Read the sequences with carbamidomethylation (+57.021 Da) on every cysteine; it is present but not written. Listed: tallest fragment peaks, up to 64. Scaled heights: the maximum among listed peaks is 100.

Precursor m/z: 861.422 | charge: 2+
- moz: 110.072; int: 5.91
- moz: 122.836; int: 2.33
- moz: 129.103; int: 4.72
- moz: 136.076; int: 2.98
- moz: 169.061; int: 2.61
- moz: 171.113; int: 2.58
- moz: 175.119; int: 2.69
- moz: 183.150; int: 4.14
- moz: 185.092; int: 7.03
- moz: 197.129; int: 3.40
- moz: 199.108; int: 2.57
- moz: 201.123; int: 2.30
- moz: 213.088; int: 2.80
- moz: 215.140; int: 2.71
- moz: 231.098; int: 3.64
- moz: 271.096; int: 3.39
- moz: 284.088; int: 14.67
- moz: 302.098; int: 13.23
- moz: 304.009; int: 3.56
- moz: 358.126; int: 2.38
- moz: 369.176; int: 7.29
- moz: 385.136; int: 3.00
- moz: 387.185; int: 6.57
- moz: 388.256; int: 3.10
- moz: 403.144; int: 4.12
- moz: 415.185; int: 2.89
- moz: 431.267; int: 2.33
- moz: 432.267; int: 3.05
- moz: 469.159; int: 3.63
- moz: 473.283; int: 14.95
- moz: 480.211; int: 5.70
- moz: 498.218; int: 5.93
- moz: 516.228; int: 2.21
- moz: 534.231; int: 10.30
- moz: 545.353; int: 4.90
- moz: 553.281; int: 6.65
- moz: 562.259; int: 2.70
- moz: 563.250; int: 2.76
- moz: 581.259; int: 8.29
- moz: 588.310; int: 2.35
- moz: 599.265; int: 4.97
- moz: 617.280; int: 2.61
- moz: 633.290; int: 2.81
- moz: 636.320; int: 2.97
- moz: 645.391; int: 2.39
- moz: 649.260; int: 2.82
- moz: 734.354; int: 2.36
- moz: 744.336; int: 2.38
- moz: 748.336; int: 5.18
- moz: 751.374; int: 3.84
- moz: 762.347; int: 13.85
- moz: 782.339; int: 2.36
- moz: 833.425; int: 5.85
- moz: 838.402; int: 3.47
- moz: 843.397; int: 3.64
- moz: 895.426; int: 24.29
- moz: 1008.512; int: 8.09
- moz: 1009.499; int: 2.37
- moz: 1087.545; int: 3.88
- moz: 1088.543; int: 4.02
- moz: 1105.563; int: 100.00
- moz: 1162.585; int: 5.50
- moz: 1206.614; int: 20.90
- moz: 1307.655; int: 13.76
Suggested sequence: EGDLTTPIGSYDLNAR, very high
Modifications: none
Share of listed intensity explained: 65%
Backbone bonds with an ion: 11 of 15
Observed mass: 1720.829 Da
Residues the ladder does not order: E1-D3, L13-A15
Fragment matches:
- immonium Y, 136.08
- b2-H2O, 169.06
- int. IG, 171.11
- y1, 175.12
- int. LT-H2O, 197.13
- int. TP, 199.11
- int. LT, 215.14
- b3-H2O, 284.09
- b3, 302.10
- a4, 387.19
- b4, 415.19
- y4, 473.28
- b5-H2O, 498.22
- b5, 516.23
- y10²⁺, 553.28
- y5, 588.31
- b6-H2O, 599.27
- b6, 617.28
- int. PIGSYD, 633.29
- y6-NH3, 734.35
- y6, 751.37
- y7, 838.40
- y8, 895.43
- y9, 1008.51
- y10-H2O, 1087.55
- y10-NH3, 1088.54
- y10, 1105.56
- y11, 1206.61
- y12, 1307.66

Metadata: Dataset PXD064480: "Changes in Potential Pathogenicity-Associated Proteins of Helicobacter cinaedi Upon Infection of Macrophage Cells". The origin of the sample is Helicobacter cinaedi CCUG 18818 = ATCC BAA-847. Recorded for this sample: strain: ATCC BAA-847. Proteolytic enzyme: trypsin. Tandem mass spectra were obtained on Q Exactive HF.